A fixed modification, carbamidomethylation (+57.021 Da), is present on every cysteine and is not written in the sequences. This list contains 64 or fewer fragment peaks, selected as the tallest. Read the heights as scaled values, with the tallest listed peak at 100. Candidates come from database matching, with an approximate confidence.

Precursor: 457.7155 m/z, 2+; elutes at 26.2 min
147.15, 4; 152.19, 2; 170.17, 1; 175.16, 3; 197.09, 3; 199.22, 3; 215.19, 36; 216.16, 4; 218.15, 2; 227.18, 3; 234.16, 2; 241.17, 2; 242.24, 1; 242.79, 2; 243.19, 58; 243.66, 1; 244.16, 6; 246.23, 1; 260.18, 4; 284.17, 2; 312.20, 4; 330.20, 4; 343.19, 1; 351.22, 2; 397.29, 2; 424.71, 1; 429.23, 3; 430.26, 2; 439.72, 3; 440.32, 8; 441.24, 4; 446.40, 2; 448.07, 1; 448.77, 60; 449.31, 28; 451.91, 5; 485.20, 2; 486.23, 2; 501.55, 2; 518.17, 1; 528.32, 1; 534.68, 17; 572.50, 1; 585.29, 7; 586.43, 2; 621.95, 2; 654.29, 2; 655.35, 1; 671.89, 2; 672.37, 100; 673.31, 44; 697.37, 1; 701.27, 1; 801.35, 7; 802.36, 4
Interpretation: LESGMYSK (high, 99%)
Mods: none
Mass error: -5.5 ppm
Explained intensity: 72%
Bond coverage: 6 of 7
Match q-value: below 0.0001
Measured neutral mass: 913.416 Da
Order not fixed by the main ion series: G4-M5
Ions assigned:
| m/z | ion |
|---|---|
| 147.15 | y1 |
| 215.19 | a2 |
| 234.16 | y2 |
| 243.19 | b2 |
| 312.20 | b3-H2O |
| 330.20 | b3 |
| 397.29 | y3 |
| 448.77 | p-H2O++ |
| 585.29 | y5 |
| 586.43 | y5 isotope |
| 654.29 | y6-H2O |
| 672.37 | y6 |
| 673.31 | y6 isotope |
| 801.35 | y7 |
| 802.36 | y7 isotope |

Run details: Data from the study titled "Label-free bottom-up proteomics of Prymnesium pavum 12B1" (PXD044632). Sample origin: Prymnesium parvum. Sample details: strain: 12B1; material: lyophilized cell pellet; extract: tryptic peptides (urea/SDS lysate). The sample was digested using trypsin. Spectra from Orbitrap Fusion, fragmentation method CID. Fragments were measured at unit resolution, so match them within 0.5 m/z.